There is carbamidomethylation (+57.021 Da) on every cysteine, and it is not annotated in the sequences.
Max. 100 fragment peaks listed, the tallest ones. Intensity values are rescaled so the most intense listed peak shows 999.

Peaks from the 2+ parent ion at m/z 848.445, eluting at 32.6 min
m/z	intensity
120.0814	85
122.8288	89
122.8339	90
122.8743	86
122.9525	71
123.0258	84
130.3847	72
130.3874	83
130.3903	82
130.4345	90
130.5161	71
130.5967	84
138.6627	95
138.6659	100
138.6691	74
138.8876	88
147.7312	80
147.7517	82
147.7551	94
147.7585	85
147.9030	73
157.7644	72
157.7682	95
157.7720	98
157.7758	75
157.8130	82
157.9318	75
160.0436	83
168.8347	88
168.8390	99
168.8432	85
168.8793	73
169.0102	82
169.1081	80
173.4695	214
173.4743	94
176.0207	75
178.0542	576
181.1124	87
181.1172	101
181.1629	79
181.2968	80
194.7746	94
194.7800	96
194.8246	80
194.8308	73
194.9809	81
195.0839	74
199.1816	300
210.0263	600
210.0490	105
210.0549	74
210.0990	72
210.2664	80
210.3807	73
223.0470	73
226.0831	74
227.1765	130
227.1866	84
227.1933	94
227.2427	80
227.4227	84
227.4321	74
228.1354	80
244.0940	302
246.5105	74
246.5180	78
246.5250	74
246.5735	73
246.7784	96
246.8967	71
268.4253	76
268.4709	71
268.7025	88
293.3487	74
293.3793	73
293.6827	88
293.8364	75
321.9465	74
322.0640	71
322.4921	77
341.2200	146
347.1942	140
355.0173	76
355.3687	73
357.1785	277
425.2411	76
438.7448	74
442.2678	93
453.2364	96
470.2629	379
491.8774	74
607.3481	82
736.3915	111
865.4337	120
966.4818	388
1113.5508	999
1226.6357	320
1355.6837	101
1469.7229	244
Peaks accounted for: y3 (347.1942), y5 (607.3481), y6 (736.3915), y7 (865.4337), y8 (966.4818), y9 (1113.5508), y10 (1226.6357), y11 (1355.6837), y12 (1469.7229), b2 (227.1765), b3 (341.2200), b4 (470.2629), y4-H2O (442.2678), b4-NH3 (453.2364), a2 (199.1816), int LNE (357.1785), F immonium (120.0814)
Putative peptide: ILNEIFTEEFLAEK, 0.99
Modified residues: none
Molecular formula: C79H122N16O25
Intensity explained: 33%
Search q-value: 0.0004
Source protein: Type I phosphodiesterase / nucleotide pyrophosphatase (KsCSTR_38870, Q1PUQ8)
Protein positions: 482-495
Species: Kuenenia stuttgartiensis
Measured neutral mass: 1694.875 Da
Order not shown by the fragments: F10-L11, A12-K14

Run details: Sample from Candidatus Kuenenia stuttgartensis. Conditions of this sample: run type: fraction series; strain: CSTR1; material: cell extract; extract: size exclusion fraction F4 (0.5 mL); fraction: F4. The digest was prepared with trypsin. Tandem mass spectra were obtained on Orbitrap Fusion by means of HCD fragmentation.